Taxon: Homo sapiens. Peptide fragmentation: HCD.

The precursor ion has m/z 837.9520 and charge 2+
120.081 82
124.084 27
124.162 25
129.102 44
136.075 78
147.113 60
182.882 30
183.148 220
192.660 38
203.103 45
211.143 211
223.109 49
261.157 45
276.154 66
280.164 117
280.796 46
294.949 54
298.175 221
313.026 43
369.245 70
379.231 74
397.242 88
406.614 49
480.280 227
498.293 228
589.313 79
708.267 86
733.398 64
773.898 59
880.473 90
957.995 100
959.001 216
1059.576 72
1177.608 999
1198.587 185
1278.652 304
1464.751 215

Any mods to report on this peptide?
Nope.

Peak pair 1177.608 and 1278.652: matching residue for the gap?
A gap of 101.044 fits threonine (T), residue mass 101.048.

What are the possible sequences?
{"PLSVTPEAFSGTVIEK": "99%"}

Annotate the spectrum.
y11 1177.608 | y12 1278.652 | b5 498.293 | b5-18 480.280 | b3 298.175 | a2 183.148 | y14 1464.751 | b2 211.143 | b3-18 280.164 | y8 880.473 | b4 397.242 | immonium F 120.081 | y11^2 589.313 | b4-18 379.231 | a4 369.245 | y2 276.154 | y7 733.398 | y1 147.113 | y1-18 129.102

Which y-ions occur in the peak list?
y1, y2, y7, y8, y11, y12 and y14.

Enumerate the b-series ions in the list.
b2, b3, b4 and b5.